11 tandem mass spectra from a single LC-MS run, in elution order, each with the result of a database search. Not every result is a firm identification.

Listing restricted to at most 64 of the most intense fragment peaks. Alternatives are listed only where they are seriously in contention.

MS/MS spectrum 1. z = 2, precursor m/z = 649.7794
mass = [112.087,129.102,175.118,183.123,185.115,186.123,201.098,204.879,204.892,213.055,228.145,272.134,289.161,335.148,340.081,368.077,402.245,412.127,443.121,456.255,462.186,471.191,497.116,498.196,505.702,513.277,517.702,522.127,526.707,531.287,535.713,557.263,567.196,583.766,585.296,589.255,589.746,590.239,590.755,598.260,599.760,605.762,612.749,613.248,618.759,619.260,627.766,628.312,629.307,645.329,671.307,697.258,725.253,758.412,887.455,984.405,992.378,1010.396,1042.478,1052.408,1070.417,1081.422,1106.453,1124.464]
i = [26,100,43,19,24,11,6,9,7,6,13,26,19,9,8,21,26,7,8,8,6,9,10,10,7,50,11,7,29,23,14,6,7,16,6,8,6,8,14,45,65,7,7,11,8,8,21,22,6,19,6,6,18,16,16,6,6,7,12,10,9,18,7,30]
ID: TKEEINELNR and an iron(III) ion in place of three protons (+52.911 Da), position not fixed by the fragments
P(correct): 0.80
Alternative assignments: KTEEINELNR, carrying an iron(III) ion in place of three protons (+52.911 Da) at an undetermined site - 0.10
Peak annotations (first sequence): 112.087: R-17 immonium; 175.118: y1; 272.134: y2-17; 289.161: y2; 402.245: y3; 505.702: b8(2+); 513.277: y4-18; 531.287: y4; 645.329: y5; 758.412: y6; 887.455: y7; 992.378: b8-18; 1010.396: b8

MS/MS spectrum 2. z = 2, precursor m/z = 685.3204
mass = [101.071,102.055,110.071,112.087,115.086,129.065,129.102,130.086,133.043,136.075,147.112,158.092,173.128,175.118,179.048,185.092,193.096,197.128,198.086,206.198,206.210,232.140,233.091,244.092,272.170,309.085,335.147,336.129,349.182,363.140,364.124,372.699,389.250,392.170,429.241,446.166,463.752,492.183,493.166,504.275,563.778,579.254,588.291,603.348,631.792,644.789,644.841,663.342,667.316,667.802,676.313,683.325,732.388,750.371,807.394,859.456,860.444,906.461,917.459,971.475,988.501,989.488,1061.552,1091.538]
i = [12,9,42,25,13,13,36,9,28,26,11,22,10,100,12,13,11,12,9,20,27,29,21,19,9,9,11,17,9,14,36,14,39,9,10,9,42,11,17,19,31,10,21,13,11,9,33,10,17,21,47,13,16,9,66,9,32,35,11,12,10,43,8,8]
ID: QN[+0.9840]HEEEVNTLR
P(correct): 0.95
Elemental formula: C55H88N18O23
Peak annotations: 101.071: a1; 102.055: E immonium; 110.071: H immonium; 112.087: R-17 immonium; 158.092: y1-17; 175.118: y1; 244.092: b2; 363.140: b3-18; 364.124: b3-17; 389.250: y3; 492.183: b4-18; 493.166: b4-17; 563.778: y9(2+); 676.313: prec-18(2+); 860.444: y7; 971.475: y8-18; 989.488: y8

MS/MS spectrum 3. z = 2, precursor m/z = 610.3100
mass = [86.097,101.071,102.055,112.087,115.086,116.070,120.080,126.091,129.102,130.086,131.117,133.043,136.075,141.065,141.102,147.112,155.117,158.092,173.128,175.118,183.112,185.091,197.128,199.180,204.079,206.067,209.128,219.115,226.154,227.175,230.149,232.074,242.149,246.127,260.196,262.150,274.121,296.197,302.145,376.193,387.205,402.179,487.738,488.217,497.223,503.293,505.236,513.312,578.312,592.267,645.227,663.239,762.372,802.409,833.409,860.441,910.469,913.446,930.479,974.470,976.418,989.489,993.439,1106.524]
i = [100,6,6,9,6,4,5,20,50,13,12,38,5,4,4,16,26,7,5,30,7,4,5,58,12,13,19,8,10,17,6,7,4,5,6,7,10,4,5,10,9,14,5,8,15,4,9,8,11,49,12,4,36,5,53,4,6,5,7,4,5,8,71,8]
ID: [+26.0157]-AKQDM[+15.9949]AC[+57.0215]LLK
P(correct): 0.35
Peak annotations: 86.097: L/I immonium; 101.071: Q immonium; 129.102: y1-18; 130.086: y1-17; 133.043: C(cam) immonium; 147.112: y1; 209.128: b2-17; 226.154: b2; 260.196: y2; 376.193: y6(2+); 578.312: prec-64(2+); 802.409: y7-64

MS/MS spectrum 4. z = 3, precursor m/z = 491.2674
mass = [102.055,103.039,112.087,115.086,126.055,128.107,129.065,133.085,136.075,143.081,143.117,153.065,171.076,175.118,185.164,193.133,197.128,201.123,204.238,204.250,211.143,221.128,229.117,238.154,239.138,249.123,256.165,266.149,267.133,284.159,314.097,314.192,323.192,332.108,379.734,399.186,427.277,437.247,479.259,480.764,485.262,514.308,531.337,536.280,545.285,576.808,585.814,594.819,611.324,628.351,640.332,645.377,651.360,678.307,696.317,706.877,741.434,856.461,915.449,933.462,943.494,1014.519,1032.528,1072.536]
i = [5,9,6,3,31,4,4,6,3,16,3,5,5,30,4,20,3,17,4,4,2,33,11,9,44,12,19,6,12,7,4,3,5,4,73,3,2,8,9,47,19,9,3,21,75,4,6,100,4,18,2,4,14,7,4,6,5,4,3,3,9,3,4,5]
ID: [+42.0106]-QLVESDINSLRR
P(correct): 0.90
Elemental formula: C61H106N20O22
Peak annotations: 102.055: E immonium; 112.087: R-17 immonium; 143.081: a1; 171.076: b1; 175.118: y1; 201.123: int(SL); 229.117: int(VE); 256.165: a2; 266.149: b2-18; 267.133: b2-17; 284.159: b2; 314.097: int(ESD-18); 314.192: y2-17; 323.192: y5(2+); 332.108: int(ESD); 379.734: y6(2+); 427.277: y3-17; 437.247: y7(2+); 480.764: y8(2+); 485.262: prec-18(3+); 514.308: y4-17; 531.337: y4; 536.280: y9-18(2+); 545.285: y9(2+); 585.814: y10-18(2+); 594.819: y10(2+); 628.351: y5-17; 640.332: b11-18(2+); 645.377: y5; 651.360: y11(2+); 696.317: b6-18; 741.434: y6-17; 856.461: y7-17; 943.494: y8-17; 1072.536: y9-17

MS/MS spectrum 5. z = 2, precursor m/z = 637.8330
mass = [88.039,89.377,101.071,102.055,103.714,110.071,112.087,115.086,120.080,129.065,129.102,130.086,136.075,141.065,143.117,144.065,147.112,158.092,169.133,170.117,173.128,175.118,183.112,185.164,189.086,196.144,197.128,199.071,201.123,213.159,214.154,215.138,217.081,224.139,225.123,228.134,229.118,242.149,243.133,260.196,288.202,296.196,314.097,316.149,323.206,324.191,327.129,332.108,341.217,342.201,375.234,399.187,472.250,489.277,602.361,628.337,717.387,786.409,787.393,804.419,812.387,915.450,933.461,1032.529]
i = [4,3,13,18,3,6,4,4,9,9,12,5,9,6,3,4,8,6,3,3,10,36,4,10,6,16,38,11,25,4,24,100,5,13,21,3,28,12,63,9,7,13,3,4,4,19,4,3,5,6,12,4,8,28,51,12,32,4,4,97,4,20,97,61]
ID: QLVESDINSLR picked at isotope +1
P(correct): 0.65
Alternative assignments: Q[+0.9840]LVESDINSLR - 0.20
Peak annotations (first sequence): 88.039: D immonium; 101.071: a1; 102.055: E immonium; 112.087: R-17 immonium; 158.092: y1-17; 173.128: int(SL-28); 175.118: y1; 183.112: int(SL-18); 185.164: int(LV-28); 189.086: int(ES-28); 199.071: int(ES-18); 201.123: int(SL); 213.159: int(LV); 214.154: a2; 217.081: int(ES); 224.139: b2-18; 225.123: b2-17; 228.134: int(IN); 229.118: int(VE); 242.149: b2; 288.202: y2; 314.097: int(ESD-18); 316.149: int(VES); 323.206: b3-18; 324.191: b3-17; 332.108: int(ESD); 341.217: b3; 342.201: int(LVE); 375.234: y3; 472.250: y4-17; 489.277: y4; 602.361: y5; 628.337: prec-18(2+); 717.387: y6; 786.409: y7-18; 787.393: y7-17; 804.419: y7; 915.450: y8-18; 933.461: y8; 1032.529: y9

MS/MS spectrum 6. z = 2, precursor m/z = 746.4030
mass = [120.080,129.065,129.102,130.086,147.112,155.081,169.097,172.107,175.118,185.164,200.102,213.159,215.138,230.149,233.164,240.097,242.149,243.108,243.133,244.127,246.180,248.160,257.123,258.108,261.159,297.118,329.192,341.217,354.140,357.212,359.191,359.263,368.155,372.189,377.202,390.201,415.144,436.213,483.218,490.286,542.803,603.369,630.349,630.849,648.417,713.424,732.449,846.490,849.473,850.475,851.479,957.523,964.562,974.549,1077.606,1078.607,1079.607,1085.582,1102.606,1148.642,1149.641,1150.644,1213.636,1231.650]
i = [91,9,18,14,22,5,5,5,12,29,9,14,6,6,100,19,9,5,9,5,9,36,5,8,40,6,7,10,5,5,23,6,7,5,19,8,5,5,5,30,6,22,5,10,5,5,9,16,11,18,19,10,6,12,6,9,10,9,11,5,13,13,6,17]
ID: none found

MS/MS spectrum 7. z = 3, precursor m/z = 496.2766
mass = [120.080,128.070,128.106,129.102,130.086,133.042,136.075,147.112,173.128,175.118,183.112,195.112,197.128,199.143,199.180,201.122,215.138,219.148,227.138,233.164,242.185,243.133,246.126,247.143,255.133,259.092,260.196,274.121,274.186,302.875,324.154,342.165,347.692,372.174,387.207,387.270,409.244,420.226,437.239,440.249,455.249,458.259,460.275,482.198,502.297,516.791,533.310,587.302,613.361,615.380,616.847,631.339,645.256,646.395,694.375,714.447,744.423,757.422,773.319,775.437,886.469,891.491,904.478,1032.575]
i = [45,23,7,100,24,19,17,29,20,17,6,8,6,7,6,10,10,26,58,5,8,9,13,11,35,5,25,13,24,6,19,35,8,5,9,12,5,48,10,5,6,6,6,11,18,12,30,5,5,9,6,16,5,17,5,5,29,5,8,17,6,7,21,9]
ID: [+26.0157]-VESLKEELIC[+57.0215]LK
P(correct): 0.45
Alternative assignments: [+26.0157]-VESLKEELLC[+57.0215]LK - 0.45
Peak annotations (first sequence): 129.102: y1-18; 130.086: y1-17; 133.042: C(cam) immonium; 147.112: y1; 173.128: int(SL-28); 183.112: int(SL-18); 201.122: int(SL); 215.138: int(EL-28); 227.138: a2; 242.185: y2-18; 243.133: int(EL); 246.126: int(IC[+57.0215]-28); 255.133: b2; 259.092: int(EE); 260.196: y2; 274.121: int(IC[+57.0215]); 324.154: b3-18; 342.165: b3; 347.692: b6-18(2+); 372.174: int(EEL); 387.207: int(LIC[+57.0215]); 420.226: y3; 437.239: b4-18; 455.249: b4; 458.259: int(ESLK); 516.791: y8(2+); 533.310: y4; 616.847: y10(2+); 646.395: y5; 694.375: b6-18; 757.422: y6-18; 775.437: y6; 886.469: y7-18; 904.478: y7; 1032.575: y8

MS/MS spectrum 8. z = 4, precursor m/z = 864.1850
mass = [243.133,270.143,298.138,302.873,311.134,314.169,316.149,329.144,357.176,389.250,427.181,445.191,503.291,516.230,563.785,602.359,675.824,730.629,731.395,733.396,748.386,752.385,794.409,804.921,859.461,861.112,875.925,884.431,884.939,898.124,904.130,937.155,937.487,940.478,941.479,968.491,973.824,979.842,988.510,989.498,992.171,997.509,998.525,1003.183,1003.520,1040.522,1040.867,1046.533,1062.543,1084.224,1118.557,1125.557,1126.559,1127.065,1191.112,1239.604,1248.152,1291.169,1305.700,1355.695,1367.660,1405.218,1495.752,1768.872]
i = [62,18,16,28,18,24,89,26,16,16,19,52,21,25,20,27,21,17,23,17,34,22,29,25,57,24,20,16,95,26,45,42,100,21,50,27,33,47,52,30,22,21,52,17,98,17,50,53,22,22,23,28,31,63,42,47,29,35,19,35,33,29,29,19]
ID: SDLEAQVESLKEELLC[+57.0215]LKQNHEQEVNTLR picked at isotope +1
P(correct): 0.90
Alternative assignments: SDLEAQ[+0.9840]VESLKEELLC[+57.0215]LKQNHEQEVNTLR - 0.10
Elemental formula: C145H242N42O53S
Peak annotations (first sequence): 243.133: int(LE); 298.138: b3-18; 311.134: int(EAQ-18); 314.169: int(LEA); 316.149: b3; 329.144: int(EAQ); 357.176: int(QVE); 389.250: y3; 427.181: b4-18; 445.191: b4; 503.291: y4; 516.230: b5; 602.359: y5; 675.824: y11-17(2+); 731.395: y6; 748.386: y12(2+); 794.409: y19(3+); 804.921: y13(2+); 859.461: y7; 861.112: y21(3+); 875.925: y14-18(2+); 884.939: y14(2+); 904.130: y22(3+); 937.155: y23(3+); 937.487: y23(3+)+i; 941.479: y15(2+); 979.842: y24(3+); 988.510: y8; 989.498: y16-17(2+); 1003.520: y25(3+); 1046.533: y26(3+); 1062.543: y17(2+); 1084.224: y27(3+); 1118.557: y18-17(2+); 1125.557: y9; 1126.559: y9+i; 1127.065: y18(2+); 1191.112: y19(2+); 1239.604: y10; 1291.169: y21(2+); 1355.695: y22(2+); 1367.660: y11; 1405.218: y23(2+); 1495.752: y12; 1768.872: y14

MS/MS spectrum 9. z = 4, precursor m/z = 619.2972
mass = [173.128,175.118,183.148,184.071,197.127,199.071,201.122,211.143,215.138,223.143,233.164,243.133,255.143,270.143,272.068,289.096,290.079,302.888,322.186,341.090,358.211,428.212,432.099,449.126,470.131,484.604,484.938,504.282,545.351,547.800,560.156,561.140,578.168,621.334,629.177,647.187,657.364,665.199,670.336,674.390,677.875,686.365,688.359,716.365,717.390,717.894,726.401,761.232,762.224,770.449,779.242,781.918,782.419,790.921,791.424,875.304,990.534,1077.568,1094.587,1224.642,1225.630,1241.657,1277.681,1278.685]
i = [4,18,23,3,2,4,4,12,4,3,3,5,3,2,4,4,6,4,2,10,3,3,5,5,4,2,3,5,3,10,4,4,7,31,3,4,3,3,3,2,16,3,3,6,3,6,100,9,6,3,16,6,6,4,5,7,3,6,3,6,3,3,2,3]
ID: QC[+57.0215]C[+57.0215]ESNLEPLFSGYIETLRR picked at isotope +2
P(correct): 0.99
Elemental formula: C105H166N30O35S2
Peak annotations: 175.118: y1; 183.148: int(PL-28); 197.127: int(TL-18); 211.143: int(PL); 215.138: int(TL); 243.133: int(LE); 272.068: b2-17; 289.096: b2; 290.079: int(C[+57.0215]E); 358.211: int(PLF); 432.099: b3-17; 449.126: b3; 484.604: y12(3+); 484.938: y12(3+)+i; 504.282: y8(2+); 545.351: y4; 547.800: y9(2+); 560.156: b4-18; 561.140: b4-17; 578.168: b4; 621.334: y10(2+); 647.187: b5-18; 657.364: y5-17; 665.199: b5; 674.390: y5; 677.875: y11(2+); 717.390: y12-18(2+); 717.894: y12-17(2+); 726.401: y12(2+); 761.232: b6-18; 770.449: y6-17; 779.242: b6; 781.918: y13-18(2+); 782.419: y13-18(2+)+i; 790.921: y13(2+); 791.424: y13(2+)+i; 875.304: b7-17; 990.534: y8-17; 1077.568: y9-17; 1094.587: y9; 1224.642: y10-17; 1241.657: y10

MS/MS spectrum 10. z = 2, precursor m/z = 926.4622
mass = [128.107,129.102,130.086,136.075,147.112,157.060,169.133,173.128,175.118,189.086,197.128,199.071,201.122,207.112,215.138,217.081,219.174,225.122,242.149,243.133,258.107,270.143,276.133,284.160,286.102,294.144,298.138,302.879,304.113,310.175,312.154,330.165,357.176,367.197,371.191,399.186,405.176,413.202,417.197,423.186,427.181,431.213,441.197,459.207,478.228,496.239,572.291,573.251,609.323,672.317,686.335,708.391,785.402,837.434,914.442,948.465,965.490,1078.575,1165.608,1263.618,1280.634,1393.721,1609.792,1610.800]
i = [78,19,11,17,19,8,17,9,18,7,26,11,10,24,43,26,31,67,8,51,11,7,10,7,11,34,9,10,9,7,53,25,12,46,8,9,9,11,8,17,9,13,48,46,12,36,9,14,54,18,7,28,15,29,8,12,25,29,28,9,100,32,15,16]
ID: unassigned

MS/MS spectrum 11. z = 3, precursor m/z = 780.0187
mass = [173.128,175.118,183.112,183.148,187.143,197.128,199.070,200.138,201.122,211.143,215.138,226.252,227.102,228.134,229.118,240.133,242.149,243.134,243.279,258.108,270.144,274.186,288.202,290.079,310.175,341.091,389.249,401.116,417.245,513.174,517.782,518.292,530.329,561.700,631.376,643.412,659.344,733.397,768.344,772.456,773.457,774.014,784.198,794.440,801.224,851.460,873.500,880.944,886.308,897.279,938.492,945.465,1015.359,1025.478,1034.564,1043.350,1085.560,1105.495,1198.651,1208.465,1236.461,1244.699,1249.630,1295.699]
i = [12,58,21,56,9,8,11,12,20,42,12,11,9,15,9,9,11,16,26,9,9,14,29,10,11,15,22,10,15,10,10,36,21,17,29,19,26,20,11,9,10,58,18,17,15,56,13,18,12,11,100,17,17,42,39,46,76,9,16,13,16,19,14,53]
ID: QC[+57.0215]C[+57.0215]ESNLEPLFSGYIETLR with a sodium ion in place of a proton (+21.982 Da); the site is not settled
P(correct): 0.90
Peak annotations: 175.118: y1; 183.148: int(PL-28); 187.143: int(TL-28); 197.128: int(TL-18); 200.138: int(NL-28); 211.143: int(PL); 215.138: int(TL); 227.102: int(EP); 228.134: int(NL); 243.134: int(LE); 288.202: y2; 389.249: y3; 518.292: y4; 631.376: y5; 774.014: prec-18(3+); 784.198: b6-17; 794.440: y6; 801.224: b6; 851.460: y7; 897.279: b7-17; 938.492: y8; 945.465: y16(2+); 1015.359: a8; 1025.478: y17(2+); 1043.350: b8; 1085.560: y9; 1105.495: y18(2+); 1198.651: y10; 1236.461: b10-17; 1295.699: y11

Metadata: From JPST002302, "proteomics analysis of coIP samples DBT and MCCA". Material from Mus musculus was analysed. Conditions of this sample: genotype: wild type; treatment: anti-MCCA antibody pull-down. Proteins were cut into peptides with trypsin. The mass spectrometer used was Q Exactive, with HCD as the fragmentation method.